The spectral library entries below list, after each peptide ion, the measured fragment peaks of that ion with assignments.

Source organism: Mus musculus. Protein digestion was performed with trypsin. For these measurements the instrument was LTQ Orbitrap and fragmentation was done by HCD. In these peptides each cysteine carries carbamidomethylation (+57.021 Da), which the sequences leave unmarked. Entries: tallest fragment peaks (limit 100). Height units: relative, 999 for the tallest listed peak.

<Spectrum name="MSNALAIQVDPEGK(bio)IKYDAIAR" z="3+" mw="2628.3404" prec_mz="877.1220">
<mz>793.92 1586.84 430.28 333.19 310.16 836.46 136.08 708.37 404.16 175.12 949.55 1360.74 680.87 333.12 273.12 178.28 956.49 638.30 242.15 545.30 313.19 185.13 1701.87 120.08 851.44 157.13 315.11 472.22 751.38 900.97 860.40 246.16 376.16 158.09 202.08 186.09 386.20 299.17 341.18 343.16 588.28 965.00 859.41 1057.06 325.15 457.24 1569.81 183.11 422.20 227.10 129.10 956.00 1489.78 543.26 256.17 785.41 1157.57 227.08 1021.54 571.26 440.21 745.39 412.20 200.14 489.25 784.92 1304.72 359.24 1800.93 219.08 370.21 191.08 229.13 199.11 517.24 1113.60 475.20 842.93 386.15 326.13 193.10 369.18 775.91 359.14 610.30 368.19 1303.72 525.29 833.40 439.23 228.13 495.25 317.13 211.11 383.18 723.39 652.36 301.11 934.49 430.18</mz>
<height>999 490 407 346 323 322 307 267 260 223 221 218 212 205 195 192 161 143 140 128 123 120 117 113 103 102 98 92 89 86 85 83 81 80 79 77 76 73 72 70 69 67 66 65 65 64 63 61 59 58 56 54 53 52 52 51 50 50 50 50 50 49 49 47 47 47 46 46 45 45 42 41 40 40 39 39 38 38 37 37 37 37 36 35 35 35 34 34 33 33 30 21 21 21 20 20 20 20 20 20</height>
<ion>"y12++" "y12+" "y4+" "" "" "y7+" "immonium Y" "y6+" "b4+" "y1+" "y8+" "y10+" "y10++" "b3+" "internal SNA" "" "y15-NH3++" "internal PEGK(bio)" "internal IQ" "y5+" "internal AIQ" "internal AL" "y13+" "" "y13++" "internal AL-CO" "b3-H2O+" "" "internal PEGK(bio)I" "y14++" "" "y2+" "a4+" "y1-NH3+" "internal SN" "internal NA" "internal SNAL" "internal NAL" "" "internal QVD" "b6+" "y15++" "" "y17++" "" "" "y12-NH3+" "" "" "internal PE" "" "y15-H2O++" "y11+" "" "internal ALA" "y12-NH3++" "" "" "y16++" "b6-NH3+" "internal QVDP" "y11++" "internal GK(bio)" "internal QV-CO" "a5+" "y12-H2O++" "y9+ isotope" "y3+" "y14+" "b2+" "internal NALA" "a2+" "y2-NH3+" "internal PE-CO" "b5+" "y18++" "" "y13-NH3++" "b4-H2O+" "" "" "" "" "" "" "" "y9+" "internal GK(bio)I" "" "" "internal QV" "" "" "" "" "" "y9++" "" "" ""</ion>
</Spectrum>
Est. probability: 0.90